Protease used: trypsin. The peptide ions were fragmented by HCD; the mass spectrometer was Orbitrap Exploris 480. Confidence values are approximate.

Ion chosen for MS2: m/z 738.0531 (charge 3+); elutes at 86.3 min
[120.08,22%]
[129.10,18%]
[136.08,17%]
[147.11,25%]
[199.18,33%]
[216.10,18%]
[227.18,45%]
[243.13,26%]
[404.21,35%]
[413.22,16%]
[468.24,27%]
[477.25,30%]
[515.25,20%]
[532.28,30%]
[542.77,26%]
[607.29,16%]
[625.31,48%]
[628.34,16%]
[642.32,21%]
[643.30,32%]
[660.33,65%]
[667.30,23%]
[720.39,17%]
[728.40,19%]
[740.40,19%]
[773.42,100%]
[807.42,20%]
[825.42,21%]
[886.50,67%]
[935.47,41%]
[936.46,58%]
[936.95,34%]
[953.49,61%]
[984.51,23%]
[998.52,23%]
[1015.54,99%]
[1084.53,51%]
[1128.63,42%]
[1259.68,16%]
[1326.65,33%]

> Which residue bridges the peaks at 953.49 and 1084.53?
With a residue mass of 131.04, methionine (M) matches the gap of 131.04.

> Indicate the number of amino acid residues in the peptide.
A total of 19 residues.

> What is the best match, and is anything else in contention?
LHAVCTLSQMLEILQQQEK
ID confidence: confident
Close rivals: none found

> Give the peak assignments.
129.10 -> y1-H2O | 147.11 -> y1 | 199.18 -> internal IL-CO | 216.10 -> internal SQ | 227.18 -> internal IL | 243.13 -> internal LE | 404.21 -> y3 | 413.22 -> b8^2+ | 468.24 -> b9-H2O^2+ | 477.25 -> b9^2+ | 515.25 -> y4-NH3 | 532.28 -> y4 | 542.77 -> b10^2+ | 607.29 -> b6-H2O | 625.31 -> b6 | 642.32 -> y5-H2O | 643.30 -> y5-NH3 | 660.33 -> y5 | 720.39 -> b13^2+ | 773.42 -> y6 | 807.42 -> b8-H2O | 825.42 -> b8 | 886.50 -> y7 | 935.47 -> b9-H2O | 936.46 -> b9-NH3 | 953.49 -> b9 | 998.52 -> y8-NH3 | 1015.54 -> y8 | 1084.53 -> b10 | 1128.63 -> y9 | 1259.68 -> y10 | 1326.65 -> b12

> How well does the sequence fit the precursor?
Expected m/z 738.0537; deviation -0.8 ppm.

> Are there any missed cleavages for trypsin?
Zero missed sites.